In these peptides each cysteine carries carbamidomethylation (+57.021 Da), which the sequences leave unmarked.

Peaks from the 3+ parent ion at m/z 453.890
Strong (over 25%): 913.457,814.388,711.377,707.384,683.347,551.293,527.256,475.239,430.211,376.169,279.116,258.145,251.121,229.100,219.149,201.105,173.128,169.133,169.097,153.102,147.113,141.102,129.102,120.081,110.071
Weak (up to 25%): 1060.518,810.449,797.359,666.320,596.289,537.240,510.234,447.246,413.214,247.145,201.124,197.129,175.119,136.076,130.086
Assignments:
y1 +K	147.113
y3 +HE	413.214
y4 +N	527.256
y6 +GV	683.347
y7 +M	814.388
y8 +V	913.457
y9 +F	1060.518
y10++ +M	596.289
y11+++ +P	430.211
b2 +AP	169.097
y1-H2O	129.102
y1-NH3	130.086
y2-H2O	258.145
y4-NH3	510.234
y6-NH3	666.320
y7-NH3	797.359
a2	141.102
internal PM-CO	201.105
internal FV-CO	219.149
internal PM	229.100
internal FV	247.145
internal MF-CO	251.121
internal MF	279.116
internal PMF	376.169
internal PMFV	475.239
immonium H	110.071
immonium F	120.081
Peptide: APMFVMGVNHEK
How sure: 99%
Modified residues: none; Elemental formula: C60H94N16O16S2; Theoretical neutral mass: 1358.6475 Da; Backbone bonds with an ion: 9 of 11; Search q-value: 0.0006; Peptide ends: one end was not made by the enzyme; Order taken from the database: G7-V8, H10-E11

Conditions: Organisms in this study: Homo sapiens and Mus musculus. The sample: strain: C57BL/6; material: cerebellum; genotype: wild type; extract: whole tissue lysate (8 M urea); method: Orbitrap Exploris 480. The protease used was trypsin. MS2 fragmentation method: HCD.